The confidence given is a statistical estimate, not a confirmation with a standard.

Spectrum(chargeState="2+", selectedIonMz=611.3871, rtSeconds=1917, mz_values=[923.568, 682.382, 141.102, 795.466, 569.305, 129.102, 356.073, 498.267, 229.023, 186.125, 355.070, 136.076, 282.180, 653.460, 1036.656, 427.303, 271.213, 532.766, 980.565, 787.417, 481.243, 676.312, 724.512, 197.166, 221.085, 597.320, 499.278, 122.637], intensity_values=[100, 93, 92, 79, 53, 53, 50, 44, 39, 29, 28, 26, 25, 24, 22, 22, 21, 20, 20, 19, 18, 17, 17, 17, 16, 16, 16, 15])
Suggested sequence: (+57.02)-KIKIIAPPER (55%) or K(+57.02)IKIIAPPER (35%)
Assigned peaks under the best match:
y4 498.267
y5 569.305
y6 682.382
y7 795.466
y8 923.568
y9 1036.656
b1 186.125
b3 427.303
b5 653.460
b6 724.512
y4-NH3 481.243
b2-NH3 282.180
a2 271.213

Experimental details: The sample derives from Homo sapiens. Proteins were proteolysed with Lys-N. MS2 spectra: HCD, acquired on Orbitrap Eclipse.